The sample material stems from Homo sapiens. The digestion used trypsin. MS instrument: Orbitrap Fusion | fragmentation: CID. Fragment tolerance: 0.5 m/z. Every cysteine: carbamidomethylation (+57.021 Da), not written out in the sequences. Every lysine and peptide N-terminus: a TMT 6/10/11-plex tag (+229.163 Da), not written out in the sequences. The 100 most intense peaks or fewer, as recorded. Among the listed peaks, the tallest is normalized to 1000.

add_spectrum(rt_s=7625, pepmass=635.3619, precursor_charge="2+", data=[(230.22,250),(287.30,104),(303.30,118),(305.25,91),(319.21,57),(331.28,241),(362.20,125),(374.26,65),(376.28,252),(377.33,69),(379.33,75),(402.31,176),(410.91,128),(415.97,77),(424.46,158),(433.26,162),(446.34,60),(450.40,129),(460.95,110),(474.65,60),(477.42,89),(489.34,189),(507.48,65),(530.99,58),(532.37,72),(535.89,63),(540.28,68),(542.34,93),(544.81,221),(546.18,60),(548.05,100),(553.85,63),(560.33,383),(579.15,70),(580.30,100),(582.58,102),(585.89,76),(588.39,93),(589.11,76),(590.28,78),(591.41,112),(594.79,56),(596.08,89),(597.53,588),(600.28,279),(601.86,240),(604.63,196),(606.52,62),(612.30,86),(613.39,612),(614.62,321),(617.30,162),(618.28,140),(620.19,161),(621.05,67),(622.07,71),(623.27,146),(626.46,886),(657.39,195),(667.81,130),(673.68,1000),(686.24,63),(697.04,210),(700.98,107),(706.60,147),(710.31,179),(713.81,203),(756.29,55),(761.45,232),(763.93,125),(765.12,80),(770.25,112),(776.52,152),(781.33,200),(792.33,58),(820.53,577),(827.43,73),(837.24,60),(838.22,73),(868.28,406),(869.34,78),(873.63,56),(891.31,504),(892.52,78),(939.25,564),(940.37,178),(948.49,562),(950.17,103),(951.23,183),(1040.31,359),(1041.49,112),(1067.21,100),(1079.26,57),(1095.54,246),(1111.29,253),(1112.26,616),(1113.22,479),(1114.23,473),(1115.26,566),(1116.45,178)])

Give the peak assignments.
y3 +GFR 379.33
y4 +A 450.40
y5 +F 597.53
y6 +L 710.31
y7 +A 781.33
y8 +S 868.28
y9 +A 939.25
b1 +T 331.28
b2 +A 402.31
b3 +S 489.34
b4 +A 560.33
b6 +LF 820.53
b7 +A 891.31
b8 +G 948.49
b9 +F 1095.54
y3-NH3 362.20
y4-NH3 433.26
y5-NH3 580.30
b4-H2O 542.34
b7-H2O 873.63
a1 303.30
a2 374.26
a4 532.37
precursor-H2O++ 626.46
y8 M+1 869.34
y9 M+1 940.37

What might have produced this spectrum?
TASALFAGFR (0.99)

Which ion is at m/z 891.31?
It is b7 at m/z 891.31: the first 7 residues (TASALFA), charge 1+.

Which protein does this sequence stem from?
WD repeat-containing protein 36 (WDR36, Q8NI36), residues 9 to 18.

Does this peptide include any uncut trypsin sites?
There are none.

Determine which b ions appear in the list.
b1, b2, b3, b4, b6, b7, b8 and b9.